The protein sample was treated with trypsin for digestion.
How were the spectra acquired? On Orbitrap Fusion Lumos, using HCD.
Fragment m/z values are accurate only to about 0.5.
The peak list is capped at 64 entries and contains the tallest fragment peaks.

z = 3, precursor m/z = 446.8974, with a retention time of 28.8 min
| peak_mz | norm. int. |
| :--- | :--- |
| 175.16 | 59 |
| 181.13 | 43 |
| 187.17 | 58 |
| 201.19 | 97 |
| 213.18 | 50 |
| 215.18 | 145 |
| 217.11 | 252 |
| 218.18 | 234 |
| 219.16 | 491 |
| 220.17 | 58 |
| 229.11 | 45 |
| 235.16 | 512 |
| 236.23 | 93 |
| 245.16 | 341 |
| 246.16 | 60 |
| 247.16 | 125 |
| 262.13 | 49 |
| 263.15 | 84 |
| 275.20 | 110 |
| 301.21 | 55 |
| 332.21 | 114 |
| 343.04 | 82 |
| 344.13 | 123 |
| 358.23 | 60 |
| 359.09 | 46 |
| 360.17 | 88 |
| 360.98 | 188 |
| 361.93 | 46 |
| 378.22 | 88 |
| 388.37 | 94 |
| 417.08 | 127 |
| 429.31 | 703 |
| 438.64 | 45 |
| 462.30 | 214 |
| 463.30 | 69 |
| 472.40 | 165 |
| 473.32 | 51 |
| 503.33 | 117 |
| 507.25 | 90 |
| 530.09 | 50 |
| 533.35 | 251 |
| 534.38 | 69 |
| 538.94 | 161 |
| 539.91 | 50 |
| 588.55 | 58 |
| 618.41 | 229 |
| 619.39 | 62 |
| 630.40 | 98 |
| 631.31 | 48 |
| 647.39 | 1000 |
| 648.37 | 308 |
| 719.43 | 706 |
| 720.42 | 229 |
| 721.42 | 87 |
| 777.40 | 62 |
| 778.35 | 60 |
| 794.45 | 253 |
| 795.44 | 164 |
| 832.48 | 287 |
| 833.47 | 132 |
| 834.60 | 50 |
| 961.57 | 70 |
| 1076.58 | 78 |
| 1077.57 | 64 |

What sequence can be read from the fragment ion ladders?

Precursor m/z = 446.8974, charge = 3+, neutral mass = 1337.670 Da.

From the C-terminus, the y series, with water plus one proton (19.018) as its origin:
y2 275.20: +256.18 = a gap consistent with K/Q + K/Q
y3 388.37: +113.17 = L/I
y4 503.33: +114.96 = D
y5 618.41: +115.08 = D
y6 719.43: +101.02 = T
y7 832.48: +113.05 = L/I
y8 961.57: +129.09 = E
y9 1076.58: +115.01 = D
MH+ minus the last y ion: 262.10 = possibly D + F, or D + M(+15.99), or M + M, or V + Y (order not shown)

b series, read from the N-terminus, starting from a proton (1.007):
b2 263.15: +262.14 = possibly D + F, or D + M(+15.99), or M + M, or V + Y (order not shown)
b3 378.22: +115.07 = D
b4 507.25: +129.03 = E

From these steps alone: [262.14]DELTDDL[256.18]. Leu and Ile weigh the same, so both are written L.

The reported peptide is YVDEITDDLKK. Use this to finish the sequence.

YV weighs 262.132, for the gap of 262.14.
KK weighs 256.190, for the gap of 256.18.
Its calculated mass is 1337.671 Da, and the precursor gives 1337.670.

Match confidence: very strong
Explained peaks: y6+ = 719.43, a2+ = 235.16, b2-H2O+ = 245.16, y7+ = 832.48, y6+ isotope = 720.42, y5+ = 618.41, y8-H2O++ = 472.40, y9++ = 538.94, y7+ isotope = 833.47, y7++ = 417.08, y4+ = 503.33, y2+ = 275.20, y3+ = 388.37, b4+ = 507.25, b3+ = 378.22, b3-H2O+ or y6++ = 360.17, b2+ = 263.15, y9+ = 1076.58, y8+ = 961.57, y9+ isotope = 1077.57, y5+ isotope = 619.39